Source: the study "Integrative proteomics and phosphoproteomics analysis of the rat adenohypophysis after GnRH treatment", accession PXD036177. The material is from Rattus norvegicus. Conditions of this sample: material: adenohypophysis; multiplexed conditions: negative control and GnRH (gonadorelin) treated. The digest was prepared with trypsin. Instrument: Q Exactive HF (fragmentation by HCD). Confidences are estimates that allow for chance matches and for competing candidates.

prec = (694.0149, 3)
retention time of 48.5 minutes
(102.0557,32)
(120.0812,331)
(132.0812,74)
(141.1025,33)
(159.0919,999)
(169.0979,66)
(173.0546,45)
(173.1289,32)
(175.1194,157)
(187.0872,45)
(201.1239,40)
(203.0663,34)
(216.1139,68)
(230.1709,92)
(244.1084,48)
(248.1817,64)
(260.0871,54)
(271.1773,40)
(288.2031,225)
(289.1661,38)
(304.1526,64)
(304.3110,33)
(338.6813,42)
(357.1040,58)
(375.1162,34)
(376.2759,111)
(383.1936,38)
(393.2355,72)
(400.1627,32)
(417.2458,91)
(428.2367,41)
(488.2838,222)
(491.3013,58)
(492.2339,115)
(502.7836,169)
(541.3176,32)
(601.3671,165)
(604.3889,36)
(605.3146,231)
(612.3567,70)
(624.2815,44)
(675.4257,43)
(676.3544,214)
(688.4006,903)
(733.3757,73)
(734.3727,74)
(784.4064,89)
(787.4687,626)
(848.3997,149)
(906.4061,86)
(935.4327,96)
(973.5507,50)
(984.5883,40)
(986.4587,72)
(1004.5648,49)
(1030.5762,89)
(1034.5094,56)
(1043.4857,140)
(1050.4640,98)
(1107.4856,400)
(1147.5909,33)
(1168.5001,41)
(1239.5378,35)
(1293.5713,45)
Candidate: [TMT6plex]-M[Oxidation]DLAGDSDGWVSLAELR
Est. probability: 99%
Mods: a TMT 6/10/11-plex tag on the N-terminus and oxidation on M1
Elemental formula: C86[13C]4H143N22[15N]O31S
Calculated monoisotopic mass: 2079.0146 Da
Backbone bonds with an ion: 15 of 16
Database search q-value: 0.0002
Measured neutral mass: 2079.023 Da
Peak annotations:
102.0557 imm. E
159.0919 imm. W
173.0546 int GD
173.1289 int SL-CO
175.1194 y1
201.1239 int SL
203.0663 int DS
216.1139 int GW-CO
230.1709 cleaved tag
244.1084 int GW
260.0871 int GDS
271.1773 y2-NH3
288.2031 y2
375.1162 int GDSD
417.2458 y3
428.2367 b2-CH4SO
488.2838 y4
492.2339 b2
541.3176 b3-CH4SO
601.3671 y5
605.3146 b3
612.3567 b4-CH4SO
676.3544 b4
688.4006 y6
733.3757 b5
784.4064 b6-CH4SO
787.4687 y7
848.3997 b6
935.4327 b7
973.5507 y8
986.4587 b8-CH4SO
1030.5762 y9
1043.4857 b9-CH4SO
1050.4640 b8
1107.4856 b9
1293.5713 b10